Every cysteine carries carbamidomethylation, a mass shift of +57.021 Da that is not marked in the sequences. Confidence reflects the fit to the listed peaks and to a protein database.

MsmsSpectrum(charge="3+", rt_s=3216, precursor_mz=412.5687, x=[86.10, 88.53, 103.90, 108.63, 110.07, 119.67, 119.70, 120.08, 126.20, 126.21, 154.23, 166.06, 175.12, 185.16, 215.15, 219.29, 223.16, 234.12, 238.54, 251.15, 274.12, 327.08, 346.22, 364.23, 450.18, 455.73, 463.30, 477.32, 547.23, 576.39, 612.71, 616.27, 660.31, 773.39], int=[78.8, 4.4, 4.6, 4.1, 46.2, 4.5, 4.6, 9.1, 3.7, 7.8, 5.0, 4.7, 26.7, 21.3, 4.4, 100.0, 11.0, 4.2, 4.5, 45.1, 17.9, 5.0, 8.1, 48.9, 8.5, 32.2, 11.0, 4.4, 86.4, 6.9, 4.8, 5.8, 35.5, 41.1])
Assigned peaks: 86.10 imm L/I, 110.07 imm H, 175.12 y1, 185.16 a2, 223.16 LH-28 internal, 251.15 LH internal, 274.12 y4^2, 364.23 LLH internal, 450.18 y3, 455.73 y7^2, 463.30 b4, 547.23 y4, 576.39 b5, 660.31 y5, 773.39 y6
Possible sequences:
- VLLHLLPCDR, 99%
PTMs: only the fixed ones; Elemental formula: C55H94N16O14S; Calculated monoisotopic mass: 1234.6856 Da; Share of listed intensity explained: 73%; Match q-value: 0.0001; Source protein: Probable ubiquitin carboxyl-terminal hydrolase FAF (faf, P55824); Protein positions: 1135-1144; Protein's organism: Drosophila melanogaster; Observed mass: 1234.684 Da; Residues the ladder does not order: V1-L3, C8-D9

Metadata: Source species: Drosophila melanogaster. Recorded for this sample: material: flight muscle. The protein sample was treated with trypsin for digestion. Instrument: Q Exactive HF; fragmentation: HCD.